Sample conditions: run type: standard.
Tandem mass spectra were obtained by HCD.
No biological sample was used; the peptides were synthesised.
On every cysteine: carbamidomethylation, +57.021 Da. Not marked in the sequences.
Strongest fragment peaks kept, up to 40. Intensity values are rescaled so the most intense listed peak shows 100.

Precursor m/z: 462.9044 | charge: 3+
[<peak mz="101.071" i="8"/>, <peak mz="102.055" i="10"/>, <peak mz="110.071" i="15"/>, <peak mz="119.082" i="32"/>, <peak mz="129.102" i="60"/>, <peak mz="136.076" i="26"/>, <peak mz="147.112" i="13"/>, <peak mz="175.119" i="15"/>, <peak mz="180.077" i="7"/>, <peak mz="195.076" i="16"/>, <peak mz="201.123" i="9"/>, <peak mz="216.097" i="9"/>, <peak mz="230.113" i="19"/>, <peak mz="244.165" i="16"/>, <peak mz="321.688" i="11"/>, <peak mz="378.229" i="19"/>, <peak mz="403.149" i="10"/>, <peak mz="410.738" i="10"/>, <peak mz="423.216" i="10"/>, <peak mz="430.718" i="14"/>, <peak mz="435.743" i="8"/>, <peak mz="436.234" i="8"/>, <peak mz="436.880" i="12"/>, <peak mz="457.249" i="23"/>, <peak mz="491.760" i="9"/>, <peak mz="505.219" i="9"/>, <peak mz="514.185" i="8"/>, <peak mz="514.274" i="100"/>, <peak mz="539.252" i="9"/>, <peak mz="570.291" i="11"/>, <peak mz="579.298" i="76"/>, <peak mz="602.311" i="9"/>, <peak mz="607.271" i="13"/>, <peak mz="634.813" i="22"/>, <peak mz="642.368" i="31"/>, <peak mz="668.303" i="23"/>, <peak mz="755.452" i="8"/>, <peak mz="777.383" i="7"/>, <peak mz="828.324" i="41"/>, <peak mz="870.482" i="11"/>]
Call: TQGTEDLKGPGQR (prob. 99%)
Mods: none
Formula: C56H95N19O22
Monoisotopic mass: 1385.6899 Da
Matched intensity: 50%
Bond coverage: 7 of 12
Neutral mass: 1385.691 Da
Labelled peaks: 101.071 immonium Q, 102.055 immonium E, 175.119 y1, 230.113 b2, 321.688 y6^2, 378.229 y7^2, 403.149 GTED internal, 435.743 y8^2, 457.249 y4, 514.274 y5, 570.291 y11-H2O^2, 579.298 y11^2, 634.813 y12-NH3^2, 642.368 y6, 755.452 y7, 870.482 y8